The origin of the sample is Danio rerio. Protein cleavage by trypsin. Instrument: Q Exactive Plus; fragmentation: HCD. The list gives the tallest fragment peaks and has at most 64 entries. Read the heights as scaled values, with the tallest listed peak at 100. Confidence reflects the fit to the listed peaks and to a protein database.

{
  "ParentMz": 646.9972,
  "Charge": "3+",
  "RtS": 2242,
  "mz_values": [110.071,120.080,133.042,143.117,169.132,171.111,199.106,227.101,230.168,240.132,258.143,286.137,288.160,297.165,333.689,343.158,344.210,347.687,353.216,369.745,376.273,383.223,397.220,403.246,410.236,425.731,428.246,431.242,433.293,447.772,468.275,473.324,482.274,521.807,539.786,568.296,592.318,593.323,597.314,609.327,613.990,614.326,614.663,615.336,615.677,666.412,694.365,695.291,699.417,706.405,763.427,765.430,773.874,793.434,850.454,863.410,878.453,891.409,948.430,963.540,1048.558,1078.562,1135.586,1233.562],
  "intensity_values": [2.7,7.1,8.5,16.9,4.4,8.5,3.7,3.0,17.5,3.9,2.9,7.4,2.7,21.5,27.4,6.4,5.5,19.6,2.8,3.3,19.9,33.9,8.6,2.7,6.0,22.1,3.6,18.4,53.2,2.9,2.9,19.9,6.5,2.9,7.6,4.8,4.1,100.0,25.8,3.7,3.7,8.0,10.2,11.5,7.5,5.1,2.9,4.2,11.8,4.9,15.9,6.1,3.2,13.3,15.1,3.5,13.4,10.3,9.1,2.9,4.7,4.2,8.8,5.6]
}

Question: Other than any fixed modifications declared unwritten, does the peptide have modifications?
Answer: Yes, report a TMT 6/10/11-plex tag on the N-terminus, phosphorylation on S4, carbamidomethylation on C12 and a TMT 6/10/11-plex tag on K14.

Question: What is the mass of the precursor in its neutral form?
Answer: 1937.970 Da, i.e. (m/z − 1.00728) × 3.

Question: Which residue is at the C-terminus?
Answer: That is lysine (K).

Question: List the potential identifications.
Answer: [+229.1629]-NSPS[+79.9663]PVGLDGIC[+57.0215]GK[+229.1629]
Match probability: 95%

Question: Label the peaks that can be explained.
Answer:
y3 593.323
y2 433.293
b4-H3PO4 597.314
y3++ 297.165
y1 376.273
b2 431.242
tag ion 230.168
int GL-CO 143.117
y5 763.427
b7-H3PO4 850.454
y6 878.453
b6-H3PO4 793.434
b6 891.409
precursor-H3PO4+++ isotope 614.663
b7 948.430
b10-H3PO4 1135.586
int GL 171.111
imm(C(cam)) 133.042
precursor-H3PO4+++ 614.326
int GLD 286.137
int GLDG 343.158
b10 1233.562
b1 344.210
y4 706.405
y8 1048.558
b9-H3PO4 1078.562
b4 695.291
a6 863.410
b8-H3PO4 963.540
b5-H3PO4 694.365
a2 403.246

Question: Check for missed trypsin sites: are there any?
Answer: No.

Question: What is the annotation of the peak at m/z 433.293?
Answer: The m/z 433.293 peak is y2, meaning the last 2 residues (GK), charge 1+.